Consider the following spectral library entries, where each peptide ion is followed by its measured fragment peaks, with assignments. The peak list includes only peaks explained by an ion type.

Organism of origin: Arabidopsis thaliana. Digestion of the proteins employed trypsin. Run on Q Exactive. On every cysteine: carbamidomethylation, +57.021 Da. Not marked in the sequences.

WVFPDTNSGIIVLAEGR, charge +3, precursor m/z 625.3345
<peaks>
m/z = 120.082 height = 35 assignment = imm(F);
m/z = 158.093 height = 4 assignment = y1-NH3;
m/z = 159.093 height = 10 assignment = imm(W);
m/z = 175.120 height = 16 assignment = y1;
m/z = 185.166 height = 24 assignment = internal-IV-CO;
m/z = 213.088 height = 4 assignment = internal-PD;
m/z = 213.160 height = 13 assignment = internal-IV;
m/z = 232.142 height = 37 assignment = y2;
m/z = 258.163 height = 29 assignment = a2;
m/z = 286.156 height = 26 assignment = b2;
m/z = 314.136 height = 4 assignment = internal-PDT;
m/z = 361.184 height = 17 assignment = y3;
m/z = 432.222 height = 69 assignment = y4;
m/z = 545.308 height = 100 assignment = y5;
m/z = 572.234 height = 5 assignment = internal-PDTNSG;
m/z = 644.377 height = 94 assignment = y6;
m/z = 757.462 height = 59 assignment = y7;
m/z = 870.545 height = 4 assignment = y8;
m/z = 927.560 height = 8 assignment = y9;
m/z = 987.426 height = 4 assignment = b9-NH3;
m/z = 1004.455 height = 19 assignment = b9;
m/z = 1014.589 height = 4 assignment = y10;
m/z = 1100.505 height = 7 assignment = b10-NH3;
m/z = 1117.533 height = 20 assignment = b10;
m/z = 1230.621 height = 5 assignment = b11
</peaks>
Est. probability: 0.99